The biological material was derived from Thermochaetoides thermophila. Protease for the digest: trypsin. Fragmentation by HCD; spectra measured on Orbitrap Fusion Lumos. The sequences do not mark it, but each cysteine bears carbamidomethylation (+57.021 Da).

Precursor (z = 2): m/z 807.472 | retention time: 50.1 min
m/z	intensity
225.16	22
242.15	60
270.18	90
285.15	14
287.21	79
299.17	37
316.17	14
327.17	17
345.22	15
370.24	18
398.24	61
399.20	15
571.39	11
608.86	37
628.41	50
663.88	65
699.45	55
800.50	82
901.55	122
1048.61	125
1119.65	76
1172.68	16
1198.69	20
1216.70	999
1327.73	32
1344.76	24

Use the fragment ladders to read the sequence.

The precursor ion (m/z 807.472, charge 2+) has a neutral mass of 1612.929 Da.

y series read C-terminus first; origin at water plus a proton (19.018):
y? 345.22: +326.20 = a stretch that the mass alone does not identify
y? 571.39: +226.17 = tentatively L/I + L/I
y? 628.41: +57.02 = G
y? 699.45: +71.04 = A
y? 800.50: +101.05 = T
y? 901.55: +101.05 = T
y? 1048.61: +147.06 = F
y? 1119.65: +71.04 = A
y? 1216.70: +97.05 = P
y? 1344.76: +128.06 = Q
Delta mass, final y ion to intact peptide (MH+): 269.18 = perhaps L/I + R (order unknown)

b series, N-terminal residue first, counted from a proton (1.007):
b? 270.18: +269.17 = perhaps L/I + R (order unknown)
b? 398.24: +128.06 = Q

Putting the steps together: [gap 269.17]QPAFTTAG[gap 226.17][gap 326.20]. This is not a full sequence.

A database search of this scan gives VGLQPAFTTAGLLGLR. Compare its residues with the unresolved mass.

269.17 = VGL (calculated 269.174)
226.17 = LL (calculated 226.168)
326.20 = GLR (calculated 326.207)
The peptide's calculated mass is 1612.930 Da.

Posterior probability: 99%
Peak identities:
345.22	y3
571.39	y5
628.41	y6
699.45	y7
800.50	y8
901.55	y9
1048.61	y10
1119.65	y11
1216.70	y12
608.86	y12++
1344.76	y13
270.18	b3
398.24	b4
1198.69	y12-H2O
1327.73	y13-NH3
663.88	y13-H2O++
370.24	a4
242.15	int(LQ)
299.17	int(GLQ)
316.17	int(PAF)